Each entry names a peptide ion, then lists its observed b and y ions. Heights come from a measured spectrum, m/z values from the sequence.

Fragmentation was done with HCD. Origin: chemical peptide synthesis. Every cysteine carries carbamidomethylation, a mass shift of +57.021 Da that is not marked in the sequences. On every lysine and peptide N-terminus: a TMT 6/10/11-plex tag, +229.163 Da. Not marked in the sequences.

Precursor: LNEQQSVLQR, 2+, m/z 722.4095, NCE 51
175.119(100%) [y_1]
303.178(18%) [y_2]
343.254(74%) [b_1]
416.262(10%) [y_3]
457.297(82%) [b_2]
515.330(4%) [y_4]
586.340(72%) [b_3]
602.362(7%) [y_5]
714.398(52%) [b_4]
730.421(2%) [y_6]
842.457(21%) [b_5]
858.479(6%) [y_7]
929.489(5%) [b_6]

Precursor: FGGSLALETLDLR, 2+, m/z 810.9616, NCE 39
175.119(21%) [y_1]
288.203(100%) [y_2]
377.239(8%) [b_1]
403.230(3%) [y_3]
434.260(4%) [b_2]
491.282(4%) [b_3]
516.314(2%) [y_4]
578.314(11%) [b_4]
617.362(9%) [y_5]
691.398(13%) [b_5]
762.435(27%) [b_6]
859.488(2%) [y_7]
875.519(12%) [b_7]
930.525(4%) [y_8]
1004.561(10%) [b_8]
1043.609(2%) [y_9]
1105.609(3%) [b_9]
1187.663(2%) [y_11]
1244.684(8%) [y_12]
1333.720(16%) [b_11]

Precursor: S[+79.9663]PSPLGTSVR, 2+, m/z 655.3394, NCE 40
175.119(100%) [y_1]
274.187(26%) [y_2]
361.219(9%) [y_3]
397.169(39%) [b_1]
462.267(5%) [y_4]
519.289(16%) [y_5]
581.253(5%) [b_3]
632.373(4%) [y_6]
729.425(26%) [y_7]
816.457(11%) [y_8]
913.510(66%) [y_9]

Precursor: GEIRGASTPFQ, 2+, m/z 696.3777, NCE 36
147.076(93%) [y_1]
287.192(10%) [b_1]
294.145(63%) [y_2]
371.724(8%) [b_5++]
391.198(100%) [y_3]
407.243(9%) [b_6++]
416.234(44%) [b_2]
450.759(18%) [b_7++]
501.283(45%) [b_8++]
529.318(13%) [b_3]
549.809(29%) [b_9++]
623.343(68%) [b_10++]
685.419(7%) [b_4]
707.336(1%) [y_7]
742.441(1%) [b_5]
813.478(2%) [b_6]
863.437(3%) [y_8]
900.510(5%) [b_7]
976.521(17%) [y_9]
1001.558(18%) [b_8]
1105.564(4%) [y_10]
1245.679(8%) [b_10]